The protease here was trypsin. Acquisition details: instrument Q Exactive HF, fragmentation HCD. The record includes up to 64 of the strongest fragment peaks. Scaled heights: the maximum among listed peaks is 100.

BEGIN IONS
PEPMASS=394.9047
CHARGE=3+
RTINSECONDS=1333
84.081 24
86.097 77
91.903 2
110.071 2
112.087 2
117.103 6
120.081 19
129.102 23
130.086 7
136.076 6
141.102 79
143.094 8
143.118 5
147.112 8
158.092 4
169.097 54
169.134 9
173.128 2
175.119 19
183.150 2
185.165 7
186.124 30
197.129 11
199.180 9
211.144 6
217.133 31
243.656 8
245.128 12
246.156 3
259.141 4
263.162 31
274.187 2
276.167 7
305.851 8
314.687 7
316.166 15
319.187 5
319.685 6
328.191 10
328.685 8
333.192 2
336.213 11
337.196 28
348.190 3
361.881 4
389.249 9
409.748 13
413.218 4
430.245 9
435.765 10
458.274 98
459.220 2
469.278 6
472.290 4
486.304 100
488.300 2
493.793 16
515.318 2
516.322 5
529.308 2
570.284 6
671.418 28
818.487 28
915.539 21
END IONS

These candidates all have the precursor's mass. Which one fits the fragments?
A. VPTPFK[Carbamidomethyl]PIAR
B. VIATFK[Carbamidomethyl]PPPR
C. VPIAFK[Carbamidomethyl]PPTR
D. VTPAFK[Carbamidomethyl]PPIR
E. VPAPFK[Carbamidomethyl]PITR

Candidate E: VPAPFK[Carbamidomethyl]PITR.

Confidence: fairly high, 90%
Marked peaks:
y1	175.119
y2	276.167
y3	389.249
y4	486.304
y4++	243.656
y5	671.418
y5++	336.213
y6	818.487
y6++	409.748
y7	915.539
y7++	458.274
y7+++	305.851
y8++	493.793
y9+++	361.881
b2	197.129
y1-NH3	158.092
y2-NH3	259.141
y3-H2O++	186.124
y4-NH3	469.278
a2	169.134
PA-CO internal	141.102
PA internal	169.097
PI-CO internal	183.150
PI internal	211.144
PF-CO internal	217.133
PF internal	245.128
APF internal	316.166
FK[Carbamidomethyl] internal	333.192
PAPF internal	413.218
PFK[Carbamidomethyl] internal	430.245
L/I immonium	86.097
R-NH3 immonium	112.087
F immonium	120.081